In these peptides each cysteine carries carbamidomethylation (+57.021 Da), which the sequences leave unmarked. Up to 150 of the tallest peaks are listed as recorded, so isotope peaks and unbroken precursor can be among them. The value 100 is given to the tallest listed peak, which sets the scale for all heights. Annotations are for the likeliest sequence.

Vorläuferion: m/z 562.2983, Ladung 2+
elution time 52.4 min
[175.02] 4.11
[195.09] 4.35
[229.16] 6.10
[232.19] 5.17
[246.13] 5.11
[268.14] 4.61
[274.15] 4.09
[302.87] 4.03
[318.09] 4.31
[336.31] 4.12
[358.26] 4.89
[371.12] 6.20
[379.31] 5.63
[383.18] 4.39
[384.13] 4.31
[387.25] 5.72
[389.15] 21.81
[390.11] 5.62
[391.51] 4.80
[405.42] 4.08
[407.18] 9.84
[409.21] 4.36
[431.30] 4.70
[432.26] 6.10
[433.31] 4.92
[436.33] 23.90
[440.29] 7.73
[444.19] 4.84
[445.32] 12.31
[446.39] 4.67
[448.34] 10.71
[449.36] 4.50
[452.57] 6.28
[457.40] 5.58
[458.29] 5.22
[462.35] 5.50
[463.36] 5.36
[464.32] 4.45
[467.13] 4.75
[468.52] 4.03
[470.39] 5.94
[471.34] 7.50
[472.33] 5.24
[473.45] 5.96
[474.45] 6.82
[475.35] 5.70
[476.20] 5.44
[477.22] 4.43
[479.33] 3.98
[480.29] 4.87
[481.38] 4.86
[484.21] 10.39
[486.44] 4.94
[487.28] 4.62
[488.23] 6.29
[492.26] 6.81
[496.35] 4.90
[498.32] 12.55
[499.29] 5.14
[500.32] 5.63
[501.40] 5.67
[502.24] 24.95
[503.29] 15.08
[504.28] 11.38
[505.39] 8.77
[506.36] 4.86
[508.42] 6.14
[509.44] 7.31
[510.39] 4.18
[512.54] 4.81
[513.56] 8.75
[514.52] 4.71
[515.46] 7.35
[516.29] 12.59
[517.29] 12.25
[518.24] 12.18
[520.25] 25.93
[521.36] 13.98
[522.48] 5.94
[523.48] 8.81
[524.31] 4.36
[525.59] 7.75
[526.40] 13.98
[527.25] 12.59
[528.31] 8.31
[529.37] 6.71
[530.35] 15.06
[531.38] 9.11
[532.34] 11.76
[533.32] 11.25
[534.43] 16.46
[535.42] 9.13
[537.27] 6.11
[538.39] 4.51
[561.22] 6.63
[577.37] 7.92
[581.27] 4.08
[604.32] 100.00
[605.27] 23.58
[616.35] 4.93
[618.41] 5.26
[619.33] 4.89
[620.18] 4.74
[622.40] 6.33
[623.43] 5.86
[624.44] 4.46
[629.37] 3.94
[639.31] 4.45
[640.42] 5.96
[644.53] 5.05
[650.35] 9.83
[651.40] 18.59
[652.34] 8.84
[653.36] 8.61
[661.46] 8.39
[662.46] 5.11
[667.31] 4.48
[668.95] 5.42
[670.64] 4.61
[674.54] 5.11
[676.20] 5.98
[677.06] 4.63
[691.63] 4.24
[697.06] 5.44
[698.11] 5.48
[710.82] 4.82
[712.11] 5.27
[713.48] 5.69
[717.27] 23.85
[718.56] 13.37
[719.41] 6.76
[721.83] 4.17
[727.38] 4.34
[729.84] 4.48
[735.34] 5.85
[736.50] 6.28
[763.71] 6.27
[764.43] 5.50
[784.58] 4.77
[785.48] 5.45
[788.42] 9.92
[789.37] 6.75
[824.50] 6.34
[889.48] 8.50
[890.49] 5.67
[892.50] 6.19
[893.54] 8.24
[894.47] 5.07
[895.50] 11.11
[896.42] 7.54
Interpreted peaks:
| m/z | ion |
|---|---|
| 175.02 | y1 |
| 232.19 | y2 |
| 604.32 | y6 |
| 717.27 | y7 |
| 788.42 | y8 |
| 889.48 | y9 |
| 445.32 | y9^2 |
| 407.18 | b4 |
| 520.25 | b5 |
| 577.37 | b6 |
| 892.50 | b9 |
| 318.09 | b3-H2O |
| 389.15 | b4-H2O |
| 502.24 | b5-H2O |
| 390.11 | b4-H2O iso1 |
| 605.27 | y6 iso1 |
| 890.49 | y9 iso1 |
Top hit: SFTALGPAFGR (very strong)
PTMs: none; Formula: C52H78N14O14; Monoisotopic mass: 1122.5822 Da; Explained intensity: 25%; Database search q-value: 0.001; Taxon: Trypanosoma cruzi; Measured neutral mass: 1122.582 Da

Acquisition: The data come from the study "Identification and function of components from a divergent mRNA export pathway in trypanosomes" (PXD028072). The sample comes from Trypanosoma cruzi Dm28c. The sample: strain: Dm28c; genotype: wild type. Digest: trypsin. The measurements were made on LTQ Orbitrap XL ETD. Fragment masses are of low resolution, good to about 0.5 m/z.